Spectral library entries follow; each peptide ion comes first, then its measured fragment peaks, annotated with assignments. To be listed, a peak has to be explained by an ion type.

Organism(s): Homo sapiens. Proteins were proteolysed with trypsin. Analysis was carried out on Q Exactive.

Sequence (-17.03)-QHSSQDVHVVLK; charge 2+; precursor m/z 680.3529
129.102 9 y1-H2O
147.113 9 y1
221.103 12 a2
249.098 27 b2
260.197 12 y2
336.130 18 b3
359.265 14 y3
405.153 8 b4-H2O
442.684 14 b8-H2O^2
451.691 53 b8^2
458.333 9 y4
501.224 34 b9^2
550.759 13 b10^2
595.392 16 y5
648.234 10 b6-H2O
666.241 55 b6
671.347 27 precursor-H2O^2
694.463 15 y6
809.486 26 y7
874.374 8 a8
902.373 100 b8
920.516 8 y8-NH3
937.545 19 y8
983.436 15 b9-H2O
1024.578 44 y9
1100.504 67 b10
1111.612 80 y10
P(correct): 99%

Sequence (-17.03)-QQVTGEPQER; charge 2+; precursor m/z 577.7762
175.119 4 y1
201.123 3 int VT
212.104 3 a2
226.120 2 int PQ
240.098 12 b2
288.120 4 int TGE
304.161 1 y2
311.173 3 a3
339.167 5 b3
422.201 4 b4-H2O
440.213 8 b4
479.224 4 b5-H2O
497.235 3 b5
512.250 4 y4-NH3
529.274 95 y4
658.320 13 y5
715.339 78 y6
816.384 100 y7
915.457 11 y8
P(correct): 99%